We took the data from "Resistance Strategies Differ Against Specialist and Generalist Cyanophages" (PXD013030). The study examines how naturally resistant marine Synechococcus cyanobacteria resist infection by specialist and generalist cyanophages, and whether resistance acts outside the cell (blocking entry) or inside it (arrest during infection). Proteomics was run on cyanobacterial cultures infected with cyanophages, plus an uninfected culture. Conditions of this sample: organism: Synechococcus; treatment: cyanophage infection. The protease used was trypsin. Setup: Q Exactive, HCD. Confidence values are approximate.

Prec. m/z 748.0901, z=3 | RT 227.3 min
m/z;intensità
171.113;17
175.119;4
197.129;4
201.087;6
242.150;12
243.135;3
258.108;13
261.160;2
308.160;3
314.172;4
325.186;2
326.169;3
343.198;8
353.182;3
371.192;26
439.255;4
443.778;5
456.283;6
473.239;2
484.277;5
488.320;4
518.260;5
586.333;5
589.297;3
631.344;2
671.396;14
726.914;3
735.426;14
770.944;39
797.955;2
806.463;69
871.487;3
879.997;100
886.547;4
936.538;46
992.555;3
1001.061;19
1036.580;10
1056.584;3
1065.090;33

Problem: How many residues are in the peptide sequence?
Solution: 21 amino acid residues.

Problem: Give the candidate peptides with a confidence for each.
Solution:
1) IGAELFAAQGLAVDRLESLLR, probability 99%

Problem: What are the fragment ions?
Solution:
171.113 b2+
175.119 y1+
201.087 int. AE
242.150 b3+
243.135 int. EL
258.108 int. GAE
261.160 int. LF
314.172 int. AEL
343.198 a4+
353.182 b4-H2O+
371.192 b4+
443.778 y7++
456.283 a5+
484.277 b5+
488.320 y4+
631.344 b6+
671.396 y12++
726.914 y13-NH3++
735.426 y13++
770.944 y14++
797.955 y15-NH3++
806.463 y15++
871.487 y16-NH3++
879.997 y16++
886.547 y7+
936.538 y17++
992.555 y18-NH3++
1001.061 y18++
1036.580 y19++
1056.584 y20-NH3++
1065.090 y20++

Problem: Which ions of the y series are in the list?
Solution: y1, y4, y7, y12, y13, y14, y15, y16, y17, y18, y19 and y20.